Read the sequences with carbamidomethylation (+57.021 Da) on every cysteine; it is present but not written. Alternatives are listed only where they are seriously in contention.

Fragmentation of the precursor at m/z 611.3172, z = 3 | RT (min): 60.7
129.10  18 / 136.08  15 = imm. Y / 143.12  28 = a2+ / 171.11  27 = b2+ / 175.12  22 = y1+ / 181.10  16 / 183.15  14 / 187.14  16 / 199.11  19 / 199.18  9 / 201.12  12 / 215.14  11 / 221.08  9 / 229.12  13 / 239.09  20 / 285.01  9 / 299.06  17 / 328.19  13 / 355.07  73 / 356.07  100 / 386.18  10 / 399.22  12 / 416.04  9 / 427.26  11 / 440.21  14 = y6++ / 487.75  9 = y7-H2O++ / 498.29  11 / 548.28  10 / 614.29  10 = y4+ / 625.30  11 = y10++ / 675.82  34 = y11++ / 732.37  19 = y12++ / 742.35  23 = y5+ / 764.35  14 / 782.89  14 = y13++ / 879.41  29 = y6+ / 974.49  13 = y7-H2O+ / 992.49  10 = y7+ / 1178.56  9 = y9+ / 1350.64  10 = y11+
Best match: GLPTITADALHQEFYR (near certain)
Monoisotopic mass: 1830.9264 Da; Precursor mass error: +1.8 ppm; Matched intensity: 40%; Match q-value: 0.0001; Protein: Glycosyltransferase subfamily 4-like N-terminal domain-containing protein (Moth_0664, Q2RKP9); Residues: 308-323; Observed mass: 1830.930 Da; Residues the ladder does not order: G1-L2, D8-A9, E13-Y15

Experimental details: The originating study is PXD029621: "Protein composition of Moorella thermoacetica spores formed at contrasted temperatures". This sample is of Moorella thermoacetica ATCC 39073 origin. Experimental condition: strain: ATCC 39073; material: spores; treatment: sporulation at 55 °C; medium: meat liver agar; extract: total spore protein extract. Digestion was done with trypsin. Spectra from Exactive Plus, fragmentation method HCD.